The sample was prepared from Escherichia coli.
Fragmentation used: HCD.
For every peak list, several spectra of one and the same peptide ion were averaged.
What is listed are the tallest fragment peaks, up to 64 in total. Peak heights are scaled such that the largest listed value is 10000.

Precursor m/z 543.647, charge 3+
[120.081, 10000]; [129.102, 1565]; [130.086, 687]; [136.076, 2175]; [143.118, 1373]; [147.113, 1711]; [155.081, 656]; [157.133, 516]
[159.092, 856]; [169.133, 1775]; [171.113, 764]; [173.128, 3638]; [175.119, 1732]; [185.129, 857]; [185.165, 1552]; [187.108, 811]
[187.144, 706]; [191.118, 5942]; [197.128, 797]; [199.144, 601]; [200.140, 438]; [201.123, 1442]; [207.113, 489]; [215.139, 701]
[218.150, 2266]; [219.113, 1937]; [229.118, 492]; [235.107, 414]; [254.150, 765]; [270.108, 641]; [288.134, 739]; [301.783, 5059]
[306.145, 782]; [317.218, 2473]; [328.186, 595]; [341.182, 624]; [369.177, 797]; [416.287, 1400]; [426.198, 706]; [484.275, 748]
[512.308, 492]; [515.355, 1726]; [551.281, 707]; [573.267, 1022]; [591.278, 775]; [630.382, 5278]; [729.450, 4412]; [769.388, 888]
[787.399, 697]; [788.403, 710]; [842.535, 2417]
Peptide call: AFSIDGPVLVDVVVAK, very high, 99%
Modified residues: none
Elemental formula: C76H125N17O22
Theoretical neutral mass: 1627.9185 Da
Matched intensity: 73%
Protein: Pyruvate dehydrogenase [ubiquinone] (poxB, P07003)
Protein positions: 514-529
Taxon: Escherichia coli
Annotated peaks:
[120.081, 10000] F immonium; [129.102, 1565] y1-H2O; [130.086, 687] y1-NH3; [136.076, 2175] ?; [143.118, 1373] int(VA-CO); [147.113, 1711] y1; [155.081, 656] int(GP); [157.133, 516] ?
[159.092, 856] ?; [169.133, 1775] int(PV-CO); [171.113, 764] int(VA); [173.128, 3638] ?; [175.119, 1732] ?; [185.129, 857] ?; [185.165, 1552] ?; [187.108, 811] ?
[187.144, 706] ?; [191.118, 5942] a2; [197.128, 797] int(PV); [199.144, 601] int(VV); [200.140, 438] y2-H2O; [201.123, 1442] y2-NH3; [207.113, 489] int(FS-CO); [215.139, 701] ?
[218.150, 2266] y2; [219.113, 1937] b2; [229.118, 492] int(ID); [235.107, 414] int(FS); [254.150, 765] int(GPV); [270.108, 641] int(DGP); [288.134, 739] b3-H2O; [301.783, 5059] ?
[306.145, 782] b3; [317.218, 2473] y3; [328.186, 595] int(LVD); [341.182, 624] ?; [369.177, 797] int(DGPV); [416.287, 1400] y4; [426.198, 706] ?; [484.275, 748] ?
[512.308, 492] ?; [515.355, 1726] y5; [551.281, 707] ?; [573.267, 1022] b6-H2O; [591.278, 775] b6; [630.382, 5278] y6; [729.450, 4412] y7; [769.388, 888] b8-H2O
[787.399, 697] b8; [788.403, 710] b8 13C; [842.535, 2417] y8